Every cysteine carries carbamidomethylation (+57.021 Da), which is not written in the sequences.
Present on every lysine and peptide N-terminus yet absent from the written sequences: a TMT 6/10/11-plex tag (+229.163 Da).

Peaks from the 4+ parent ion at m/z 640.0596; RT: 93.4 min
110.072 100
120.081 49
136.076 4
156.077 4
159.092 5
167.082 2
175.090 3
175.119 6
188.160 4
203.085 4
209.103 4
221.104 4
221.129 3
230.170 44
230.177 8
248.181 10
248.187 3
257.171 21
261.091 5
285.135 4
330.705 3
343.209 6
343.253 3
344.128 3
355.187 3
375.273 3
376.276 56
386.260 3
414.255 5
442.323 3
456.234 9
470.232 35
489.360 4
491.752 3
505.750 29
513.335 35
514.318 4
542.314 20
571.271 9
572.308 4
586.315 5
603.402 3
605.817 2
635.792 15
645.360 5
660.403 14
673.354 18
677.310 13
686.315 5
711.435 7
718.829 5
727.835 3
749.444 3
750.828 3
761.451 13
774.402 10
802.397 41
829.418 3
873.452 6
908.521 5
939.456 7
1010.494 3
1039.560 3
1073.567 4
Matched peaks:
ion	m/z
y1 +K	376.28
y2 +H	513.34
y2++	257.17
y3 +F	660.40
y3++	330.71
y4 +T	761.45
y5 +F	908.52
y6 +M	1039.56
b2 +PS	414.26
b3 +Q	542.31
b4 +M	673.35
b5 +E	802.40
b6 +H	939.46
b6++	470.23
b7 +A	1010.49
b7++	505.75
b8++ +M	571.27
b9++ +E	635.79
b10++ +T	686.32
b10-H2O++	677.31
b11-H2O++	750.83
a2	386.26
a3	514.32
a4	645.36
a5	774.40
int. AM-CO	175.09
int. AM	203.09
int. HA	209.10
int. ME	261.09
int. FH	285.14
imm(H)	110.07
imm(F)	120.08
tag ion	230.17
Peptide: PSQMEHAMETM(+15.99)MFTFHK
Estimated confidence: 0.90
Other possibilities: PSQMEHAMETMM(+15.99)FTFHK, 0.05
The site of the modification is ambiguous.
Mods: oxidation on M11
Theoretical neutral mass: 2556.2039 Da
Precursor mass error: +2.1 ppm
Intensity explained: 81%
Cleavages seen: 15 of 16
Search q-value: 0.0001
Protein's organism: Homo sapiens
Neutral mass: 2556.209 Da

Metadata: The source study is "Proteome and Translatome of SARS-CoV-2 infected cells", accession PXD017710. The analysed material came from Homo sapiens. Recorded for this sample: run type: fraction series; material: cells; fraction: 8. The digestion used trypsin. Instrument = Q Exactive HF; fragmentation = HCD.